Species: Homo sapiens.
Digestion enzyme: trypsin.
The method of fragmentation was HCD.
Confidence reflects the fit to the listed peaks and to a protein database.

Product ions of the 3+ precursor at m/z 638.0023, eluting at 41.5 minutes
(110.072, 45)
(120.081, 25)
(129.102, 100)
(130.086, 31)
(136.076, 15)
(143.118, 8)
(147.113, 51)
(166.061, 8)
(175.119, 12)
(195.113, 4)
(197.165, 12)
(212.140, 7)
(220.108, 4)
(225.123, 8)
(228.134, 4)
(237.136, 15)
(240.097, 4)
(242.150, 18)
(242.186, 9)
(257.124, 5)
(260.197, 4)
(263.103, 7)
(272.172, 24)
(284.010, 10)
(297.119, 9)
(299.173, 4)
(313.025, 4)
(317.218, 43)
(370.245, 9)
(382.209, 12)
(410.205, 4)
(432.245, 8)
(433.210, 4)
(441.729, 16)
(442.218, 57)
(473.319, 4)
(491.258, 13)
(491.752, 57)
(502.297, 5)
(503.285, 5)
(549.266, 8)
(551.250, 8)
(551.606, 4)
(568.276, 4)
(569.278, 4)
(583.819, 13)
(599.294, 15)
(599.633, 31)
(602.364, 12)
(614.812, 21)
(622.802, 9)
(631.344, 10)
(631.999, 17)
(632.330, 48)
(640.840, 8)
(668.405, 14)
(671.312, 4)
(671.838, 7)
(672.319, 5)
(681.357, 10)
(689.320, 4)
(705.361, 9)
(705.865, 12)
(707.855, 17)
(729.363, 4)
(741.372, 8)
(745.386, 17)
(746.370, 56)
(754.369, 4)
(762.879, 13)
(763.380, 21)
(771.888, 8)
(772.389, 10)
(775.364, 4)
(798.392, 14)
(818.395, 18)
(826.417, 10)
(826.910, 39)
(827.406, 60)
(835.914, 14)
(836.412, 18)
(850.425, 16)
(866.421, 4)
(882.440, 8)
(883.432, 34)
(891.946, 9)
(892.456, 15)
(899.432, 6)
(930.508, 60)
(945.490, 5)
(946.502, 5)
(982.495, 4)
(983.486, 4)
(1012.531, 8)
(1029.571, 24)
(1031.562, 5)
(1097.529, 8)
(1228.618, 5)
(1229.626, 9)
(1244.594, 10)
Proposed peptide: KIQQGLFDVHNEAN(deam)GIK - high, 99%
Elemental formula: C84H134N24O27
Mass error: +0.0 ppm
Intensity explained: 71%
Backbone bonds with an ion: 15 of 16
Source protein: Ras-related protein Rab-2B (RAB2B, Q8WUD1)
Residues: 170-186
Taxon: Homo sapiens
Order not fixed by the main ion series: G5-L6
Fragment assignments: 129.10: y1-H2O+, 827.41: y15-NH3++, 930.51: b8+, 442.22: y8++, 491.75: y9++, 746.37: y7+, 147.11: y1+, 632.33: y6+, 110.07: imm. H, 317.22: y3+, 826.91: b15++, 883.43: y8+, 130.09: y1-NH3+, 120.08: imm. F, 1029.57: b9+, 763.38: y14-NH3++, 242.15: IQ internal, 818.40: b15-NH3++, 836.41: y15++ iso1, 707.86: y13++, 632.00: precursor-H2O+++, 237.14: VH internal, 892.46: y16++, 798.39: b14++, 835.91: y15++, 668.41: b6+, 583.82: b10++, 762.88: y14-H2O++, 705.87: b12++ iso1, 1244.59: y11+, 772.39: y14++ iso1, 705.36: b12++, 622.80: y11++, 370.25: b3+, 242.19: b2+, 549.27: y10++, 432.25: y4+, 1097.53: y10+, 1012.53: b9-NH3+, 640.84: b11++, 771.89: y14++, 263.10: FD internal, 503.29: y5+, 257.12: QQ internal, 260.20: y2+, 982.50: y9+, 299.17: QGL internal, 433.21: y8-H2O++